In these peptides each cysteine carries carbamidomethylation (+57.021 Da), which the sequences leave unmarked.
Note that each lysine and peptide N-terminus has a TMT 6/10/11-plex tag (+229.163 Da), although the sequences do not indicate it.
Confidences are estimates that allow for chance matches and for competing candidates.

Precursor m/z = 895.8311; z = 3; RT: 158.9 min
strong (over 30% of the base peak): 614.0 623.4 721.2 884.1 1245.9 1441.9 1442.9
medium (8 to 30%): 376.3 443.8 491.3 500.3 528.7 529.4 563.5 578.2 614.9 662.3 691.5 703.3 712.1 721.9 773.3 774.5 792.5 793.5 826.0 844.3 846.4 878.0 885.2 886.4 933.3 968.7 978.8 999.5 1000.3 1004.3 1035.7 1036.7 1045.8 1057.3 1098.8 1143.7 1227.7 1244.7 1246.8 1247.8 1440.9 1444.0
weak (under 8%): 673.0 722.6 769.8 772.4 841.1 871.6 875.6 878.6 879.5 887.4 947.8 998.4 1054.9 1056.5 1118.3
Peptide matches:
#1 ADDEILLGSTPVPIGWTISDK: confident
Molecular formula: C116[13C]8H199N25[15N]2O38 | Theoretical neutral mass: 2684.4678 Da | Precursor mass error: +1.3 ppm | Share of listed intensity explained: 57% | Precursor neutral mass: 2684.471 Da | Residues the ladder does not order: A1-I5
Peak labels: 376.3 = y1+ | 491.3 = y2+ | 578.2 = y3+ | 614.0 = b10-H2O++ | 673.0 = y10++ | 691.5 = y4+ | 712.1 = b12-H2O++ | 721.2 = b12++ | 769.8 = b13++ | 772.4 = y12++ | 773.3 = b5+ | 774.5 = b5+ 13C | 792.5 = y5+ | 793.5 = y5+ 13C | 826.0 = b14++ | 844.3 = y14++ | 886.4 = b6+ | 887.4 = b6+ 13C | 947.8 = b16++ | 978.8 = y6+ | 998.4 = b17++ | 999.5 = b7+ | 1035.7 = y7+ | 1036.7 = y7+ 13C | 1045.8 = b18-H2O++ | 1054.9 = b18++ | 1056.5 = b8+ | 1143.7 = b9+ | 1227.7 = y9-H2O+ | 1244.7 = b10+ | 1245.9 = y9+ | 1246.8 = y9+ 13C | 1440.9 = b12+ | 1441.9 = y11+ | 1442.9 = y11+ 13C

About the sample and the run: The sample was obtained from Paratrimastix pyriformis. Experimental condition: material: cells; tmt channels: differential centrifugation subcellular fractions (LOPIT). The peptides result from digestion with trypsin. Fragmentation was carried out by CID, with Orbitrap Fusion as the instrument. Fragment masses are of low resolution, good to about 0.5 m/z.